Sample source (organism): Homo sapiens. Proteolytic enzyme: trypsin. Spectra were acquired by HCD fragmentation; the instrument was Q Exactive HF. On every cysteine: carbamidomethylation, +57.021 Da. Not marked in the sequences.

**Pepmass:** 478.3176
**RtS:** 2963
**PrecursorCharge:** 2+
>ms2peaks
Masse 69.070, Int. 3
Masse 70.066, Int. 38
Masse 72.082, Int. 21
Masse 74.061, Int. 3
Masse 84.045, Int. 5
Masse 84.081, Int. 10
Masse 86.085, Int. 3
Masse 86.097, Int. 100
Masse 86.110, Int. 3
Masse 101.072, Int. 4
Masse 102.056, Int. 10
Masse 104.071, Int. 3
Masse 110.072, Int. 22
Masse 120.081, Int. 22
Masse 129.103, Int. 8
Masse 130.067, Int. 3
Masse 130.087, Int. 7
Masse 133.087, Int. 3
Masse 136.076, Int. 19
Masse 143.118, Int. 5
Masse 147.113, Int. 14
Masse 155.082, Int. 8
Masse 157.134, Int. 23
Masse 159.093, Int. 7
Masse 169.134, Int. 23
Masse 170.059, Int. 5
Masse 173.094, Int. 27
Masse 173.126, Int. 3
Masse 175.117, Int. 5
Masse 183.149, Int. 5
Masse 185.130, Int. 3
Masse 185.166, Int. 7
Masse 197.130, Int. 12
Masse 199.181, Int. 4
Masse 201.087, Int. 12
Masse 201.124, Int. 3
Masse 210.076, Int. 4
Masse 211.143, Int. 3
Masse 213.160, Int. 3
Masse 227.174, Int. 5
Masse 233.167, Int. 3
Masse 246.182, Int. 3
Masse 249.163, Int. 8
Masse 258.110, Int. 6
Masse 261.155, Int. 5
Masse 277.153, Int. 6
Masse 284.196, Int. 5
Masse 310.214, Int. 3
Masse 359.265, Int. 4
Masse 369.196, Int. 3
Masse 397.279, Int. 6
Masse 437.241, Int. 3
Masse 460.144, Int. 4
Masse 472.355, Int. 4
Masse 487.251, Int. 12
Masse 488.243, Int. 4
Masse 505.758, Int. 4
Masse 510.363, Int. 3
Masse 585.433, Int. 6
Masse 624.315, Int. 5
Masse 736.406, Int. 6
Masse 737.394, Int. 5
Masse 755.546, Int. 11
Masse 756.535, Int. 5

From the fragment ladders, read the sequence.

Neutral precursor mass: 954.621 Da, from m/z 478.3176 at charge 2+.

In the y series, reading runs from the C-terminus and begins at water plus a proton (19.018):
y1 147.113: +128.095 = K
y2 246.182: +99.069 = V
y3 359.265: +113.083 = L/I
y4 472.355: +113.090 = L/I
y5 585.433: +113.078 = L/I
y7 755.546: +170.113 = a gap consistent with A + V, or G + L/I
What is left from the last y ion to MH+: 200.08 = a gap consistent with A + E

b ions: N-terminus first, starting mass one proton (1.007):
b2 201.087: +200.080 = a gap consistent with A + E
b3 258.110: +57.023 = G

The complement of y 585.433 lies 113.09 from b 258.110: L/I

Together the steps give [200.080 Da]GLLLLVK, with each open stretch written as its mass. L = Leu or Ile.

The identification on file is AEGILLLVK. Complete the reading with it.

Gap 200.080 -> AE (200.080)
Total: 954.611 Da calculated, 954.621 Da from the precursor.

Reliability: 0.99
Marked peaks: 72.082 is V immonium; 84.045 is E-H2O immonium; 84.081 is K-NH3 immonium; 86.097 is L/I immonium; 102.056 is E immonium; 129.103 is y1-H2O; 130.087 is y1-NH3; 147.113 is y1; 173.094 is a2; 201.087 is b2; 246.182 is y2; 258.110 is b3; 284.196 is int(GIL); 359.265 is y3; 397.279 is int(GILL); 472.355 is y4; 585.433 is y5; 755.546 is y7